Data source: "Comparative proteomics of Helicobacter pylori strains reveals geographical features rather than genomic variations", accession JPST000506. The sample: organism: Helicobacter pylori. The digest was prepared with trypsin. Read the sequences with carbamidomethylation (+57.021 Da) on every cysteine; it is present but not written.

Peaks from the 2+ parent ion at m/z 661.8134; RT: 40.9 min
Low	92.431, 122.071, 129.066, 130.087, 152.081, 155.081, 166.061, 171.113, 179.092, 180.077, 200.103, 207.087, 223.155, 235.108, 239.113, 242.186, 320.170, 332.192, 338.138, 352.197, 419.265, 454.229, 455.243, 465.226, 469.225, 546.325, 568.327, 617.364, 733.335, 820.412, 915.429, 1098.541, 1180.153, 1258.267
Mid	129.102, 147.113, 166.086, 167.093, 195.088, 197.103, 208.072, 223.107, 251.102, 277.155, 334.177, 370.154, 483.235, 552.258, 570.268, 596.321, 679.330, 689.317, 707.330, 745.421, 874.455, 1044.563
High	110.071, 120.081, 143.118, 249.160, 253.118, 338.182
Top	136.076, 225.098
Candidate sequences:
1) SHLMTHISYSF, 99%
PTMs: none
Theoretical neutral mass: 1321.6125 Da
Precursor error: -0.2 ppm
Explained intensity: 66%
Cleavages seen: 9 of 10
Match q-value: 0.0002
Measured neutral mass: 1321.612 Da
Labelled peaks:
Imm-H	110.071
Imm-F	120.081
Imm-Y	136.076
y1	166.086
a2	197.103
b2-H2O	207.087
SY-CO internal	223.107
b2	225.098
y2-H2O	235.108
TH internal	239.113
SY internal	251.102
y2	253.118
b3-H2O	320.170
b3	338.182
THI internal	352.197
MTH internal	370.154
b8 2+	454.229
b4	469.225
HLMT internal	483.235
b5-H2O	552.258
b5	570.268
a6	679.330
b6-H2O	689.317
b6	707.330
b7	820.412
Likely interfering peptide: YLGIEQATLNAK (2+, m/z 660.86): y1 147.113, b2 277.155, y3 332.192, b3 334.177, y5 546.325, y6 617.364, y7 745.421, y10 1044.563